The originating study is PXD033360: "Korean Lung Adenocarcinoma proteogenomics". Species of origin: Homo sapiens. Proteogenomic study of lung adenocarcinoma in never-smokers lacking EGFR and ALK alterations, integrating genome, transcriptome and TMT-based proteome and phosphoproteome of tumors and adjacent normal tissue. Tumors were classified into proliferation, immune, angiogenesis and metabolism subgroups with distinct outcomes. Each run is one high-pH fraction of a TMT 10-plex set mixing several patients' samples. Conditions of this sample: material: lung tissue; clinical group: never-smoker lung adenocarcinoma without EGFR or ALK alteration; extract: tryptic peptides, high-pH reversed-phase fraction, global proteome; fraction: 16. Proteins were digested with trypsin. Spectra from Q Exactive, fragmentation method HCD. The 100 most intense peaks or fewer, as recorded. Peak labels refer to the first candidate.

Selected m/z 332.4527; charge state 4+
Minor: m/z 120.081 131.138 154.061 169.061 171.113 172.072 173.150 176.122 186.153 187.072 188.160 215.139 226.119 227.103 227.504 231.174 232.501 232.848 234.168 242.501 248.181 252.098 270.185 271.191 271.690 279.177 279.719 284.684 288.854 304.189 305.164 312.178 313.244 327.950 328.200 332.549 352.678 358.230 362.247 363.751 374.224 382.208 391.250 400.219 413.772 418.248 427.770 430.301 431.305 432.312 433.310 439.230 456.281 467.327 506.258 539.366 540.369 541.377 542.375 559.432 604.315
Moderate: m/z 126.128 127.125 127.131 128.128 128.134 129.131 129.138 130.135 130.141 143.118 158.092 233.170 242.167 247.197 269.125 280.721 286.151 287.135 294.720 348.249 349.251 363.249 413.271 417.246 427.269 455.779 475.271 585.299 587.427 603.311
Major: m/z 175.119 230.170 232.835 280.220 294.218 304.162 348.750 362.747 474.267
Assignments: {"175.119": "y1", "304.162": "y2", "417.246": "y3", "474.267": "y4", "603.311": "y5", "587.427": "b1", "294.218": "b1^2+", "362.747": "b2^2+", "242.167": "b2^3+", "427.269": "b3^2+", "455.779": "b4^2+", "304.189": "b4^3+", "158.092": "y1-NH3", "286.151": "y2-H2O", "287.135": "y2-NH3", "400.219": "y3-NH3", "585.299": "y5-H2O", "559.432": "a1", "327.950": "prec-H2O^4+", "328.200": "prec-NH3^4+", "143.118": "internal GL-CO", "169.061": "internal EG-H2O", "171.113": "internal GL", "187.072": "internal EG", "230.170": "tag ion", "126.128": "reporter ion", "127.125": "reporter ion", "127.131": "reporter ion", "128.128": "reporter ion", "128.134": "reporter ion", "129.131": "reporter ion", "129.138": "reporter ion", "130.135": "reporter ion", "130.141": "reporter ion", "131.138": "reporter ion", "176.122": "y1 isotope", "231.174": "tag ion isotope", "242.501": "b2^3+ isotope", "294.720": "b1^2+ isotope", "305.164": "y2 isotope", "363.249": "b2^2+ isotope", "363.751": "b2^2+ 2nd isotope", "418.248": "y3 isotope", "427.770": "b3^2+ isotope", "456.281": "b4^2+ isotope", "475.271": "y4 isotope", "604.315": "y5 isotope"}
Candidates, best first:
1. [TMT6plex]-K[TMT6plex]HEGLER - confident, 99%
Error: -0.3 ppm
Matched intensity: 58%
Protein's organism: Homo sapiens